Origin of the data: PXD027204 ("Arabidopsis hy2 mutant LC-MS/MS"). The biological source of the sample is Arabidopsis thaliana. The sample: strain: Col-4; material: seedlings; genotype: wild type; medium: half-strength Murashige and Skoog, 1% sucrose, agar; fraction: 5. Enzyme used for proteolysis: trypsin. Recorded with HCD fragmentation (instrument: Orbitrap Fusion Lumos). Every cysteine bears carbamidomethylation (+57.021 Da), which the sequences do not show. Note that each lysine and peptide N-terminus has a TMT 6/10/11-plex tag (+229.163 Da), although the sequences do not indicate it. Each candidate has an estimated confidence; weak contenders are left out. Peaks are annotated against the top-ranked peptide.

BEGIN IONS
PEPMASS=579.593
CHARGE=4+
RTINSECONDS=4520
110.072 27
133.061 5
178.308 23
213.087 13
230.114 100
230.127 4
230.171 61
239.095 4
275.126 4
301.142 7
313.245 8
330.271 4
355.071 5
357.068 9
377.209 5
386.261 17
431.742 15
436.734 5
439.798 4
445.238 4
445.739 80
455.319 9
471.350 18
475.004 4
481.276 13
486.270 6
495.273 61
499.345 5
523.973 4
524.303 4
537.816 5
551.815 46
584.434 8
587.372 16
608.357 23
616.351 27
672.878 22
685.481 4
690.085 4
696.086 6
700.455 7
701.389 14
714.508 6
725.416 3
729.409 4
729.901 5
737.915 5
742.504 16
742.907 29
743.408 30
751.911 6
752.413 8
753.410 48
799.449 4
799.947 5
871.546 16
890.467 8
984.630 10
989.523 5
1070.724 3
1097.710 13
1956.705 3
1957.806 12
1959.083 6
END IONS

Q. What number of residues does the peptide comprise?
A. Its length is 17 residues.

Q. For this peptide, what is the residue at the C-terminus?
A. Asparagine, written N.

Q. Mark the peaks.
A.
110.072  imm(H)
133.061  y1
213.087  y2-NH3
230.114  y2
230.171  tag ion
275.126  int. HH
377.209  b5++
436.734  b6-H2O++
445.739  b6++
455.319  int. KP
471.350  int. LK
486.270  b7-H2O++
495.273  b7++
551.815  b8++
584.434  int. LLK
587.372  y3
608.357  b9++
616.351  b4
672.878  b10++
685.481  int. TLLK
696.086  b15+++
700.455  y4
701.389  b11++
725.416  a5
742.907  b12-H2O++
743.408  b12-H2O++ isotope
751.911  b12++
752.413  b12++ isotope
753.410  b5
799.449  b13-H2O++
799.947  b13-H2O++ isotope
890.467  b6

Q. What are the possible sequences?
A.
1. ALSDHHVLLEGTLLKPN, probability 0.85
2. ALSDHHVILEGTLLKPN, probability 0.10
The I/L forms fit the peaks equally well.